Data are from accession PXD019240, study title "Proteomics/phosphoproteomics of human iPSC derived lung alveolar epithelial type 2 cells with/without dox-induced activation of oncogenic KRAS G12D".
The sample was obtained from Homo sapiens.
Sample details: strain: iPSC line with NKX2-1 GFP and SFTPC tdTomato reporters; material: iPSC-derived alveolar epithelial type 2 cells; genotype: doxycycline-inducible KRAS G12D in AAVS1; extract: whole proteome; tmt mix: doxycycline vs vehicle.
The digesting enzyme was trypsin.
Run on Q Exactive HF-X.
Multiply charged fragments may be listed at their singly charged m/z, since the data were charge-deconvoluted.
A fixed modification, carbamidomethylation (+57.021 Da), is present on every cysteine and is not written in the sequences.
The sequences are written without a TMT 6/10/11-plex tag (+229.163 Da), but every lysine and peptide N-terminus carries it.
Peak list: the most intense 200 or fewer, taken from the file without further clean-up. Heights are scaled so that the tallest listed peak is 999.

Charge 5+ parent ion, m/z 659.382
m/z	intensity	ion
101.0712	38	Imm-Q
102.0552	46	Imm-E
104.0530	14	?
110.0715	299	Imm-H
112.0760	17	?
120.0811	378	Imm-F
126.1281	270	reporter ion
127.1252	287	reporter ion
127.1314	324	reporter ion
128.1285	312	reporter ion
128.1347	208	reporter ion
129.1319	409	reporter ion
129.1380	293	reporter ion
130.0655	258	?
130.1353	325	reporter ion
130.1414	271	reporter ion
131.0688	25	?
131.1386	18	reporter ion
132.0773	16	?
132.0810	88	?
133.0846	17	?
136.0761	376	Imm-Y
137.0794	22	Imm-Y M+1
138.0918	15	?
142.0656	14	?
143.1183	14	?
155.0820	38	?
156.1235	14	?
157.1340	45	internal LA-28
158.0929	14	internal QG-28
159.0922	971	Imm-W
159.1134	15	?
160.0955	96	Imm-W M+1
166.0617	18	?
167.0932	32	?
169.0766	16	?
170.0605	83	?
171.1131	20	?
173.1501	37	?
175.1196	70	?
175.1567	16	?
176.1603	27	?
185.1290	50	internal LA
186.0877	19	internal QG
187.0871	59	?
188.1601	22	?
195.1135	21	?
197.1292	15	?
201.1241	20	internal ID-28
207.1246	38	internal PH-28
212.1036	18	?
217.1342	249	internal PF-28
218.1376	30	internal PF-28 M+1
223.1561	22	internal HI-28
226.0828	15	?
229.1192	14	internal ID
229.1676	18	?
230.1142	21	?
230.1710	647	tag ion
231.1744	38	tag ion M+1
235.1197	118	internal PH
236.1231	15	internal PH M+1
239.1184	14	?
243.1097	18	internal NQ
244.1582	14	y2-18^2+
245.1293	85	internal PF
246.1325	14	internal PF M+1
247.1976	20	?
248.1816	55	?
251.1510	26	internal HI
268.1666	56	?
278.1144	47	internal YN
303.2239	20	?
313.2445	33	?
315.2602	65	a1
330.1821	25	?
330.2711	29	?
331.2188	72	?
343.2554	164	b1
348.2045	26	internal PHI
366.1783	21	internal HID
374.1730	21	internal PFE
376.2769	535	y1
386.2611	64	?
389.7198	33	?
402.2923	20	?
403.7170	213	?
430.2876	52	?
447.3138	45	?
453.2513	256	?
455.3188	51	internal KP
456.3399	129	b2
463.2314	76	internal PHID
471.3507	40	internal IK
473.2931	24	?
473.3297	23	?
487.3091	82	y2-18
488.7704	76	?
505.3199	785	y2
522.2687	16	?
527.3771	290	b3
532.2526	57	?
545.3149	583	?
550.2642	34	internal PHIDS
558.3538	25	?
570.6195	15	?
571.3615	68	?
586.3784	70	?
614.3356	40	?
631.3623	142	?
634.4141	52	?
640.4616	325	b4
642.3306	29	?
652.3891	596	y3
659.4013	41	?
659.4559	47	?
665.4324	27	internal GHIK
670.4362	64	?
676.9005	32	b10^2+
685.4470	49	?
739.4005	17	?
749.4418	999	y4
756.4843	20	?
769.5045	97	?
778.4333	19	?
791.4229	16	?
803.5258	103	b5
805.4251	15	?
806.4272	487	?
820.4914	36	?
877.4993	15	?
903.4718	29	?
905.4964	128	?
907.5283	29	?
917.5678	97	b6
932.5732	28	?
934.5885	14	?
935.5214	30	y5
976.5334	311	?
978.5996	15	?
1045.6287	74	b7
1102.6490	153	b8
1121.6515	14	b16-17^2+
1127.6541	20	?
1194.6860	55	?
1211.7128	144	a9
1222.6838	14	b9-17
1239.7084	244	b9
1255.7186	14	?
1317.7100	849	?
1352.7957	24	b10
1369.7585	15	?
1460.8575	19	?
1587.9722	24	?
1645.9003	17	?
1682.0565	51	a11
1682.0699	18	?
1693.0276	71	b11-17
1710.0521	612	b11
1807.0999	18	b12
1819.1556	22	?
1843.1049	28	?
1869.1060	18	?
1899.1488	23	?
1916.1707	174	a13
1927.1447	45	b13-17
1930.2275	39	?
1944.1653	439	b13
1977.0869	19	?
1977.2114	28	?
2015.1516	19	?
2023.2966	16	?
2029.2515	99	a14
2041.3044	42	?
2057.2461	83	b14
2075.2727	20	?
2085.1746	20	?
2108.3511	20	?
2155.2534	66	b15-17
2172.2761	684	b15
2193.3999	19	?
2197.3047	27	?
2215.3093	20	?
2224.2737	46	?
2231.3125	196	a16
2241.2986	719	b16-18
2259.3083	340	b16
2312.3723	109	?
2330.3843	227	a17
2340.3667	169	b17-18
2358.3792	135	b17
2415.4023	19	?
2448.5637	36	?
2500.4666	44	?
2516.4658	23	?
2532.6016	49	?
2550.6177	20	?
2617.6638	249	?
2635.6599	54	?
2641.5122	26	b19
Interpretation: LLALYNQGHIKPHIDSVWPFEK
Probability: 0.99
Chemical formula: C148[13C]12H245N34[15N]3O37
Calculated mass: 3291.8741 Da
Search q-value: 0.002
Organism: Homo sapiens
Measured neutral mass: 3291.874 Da
Residues whose order the peaks leave open: none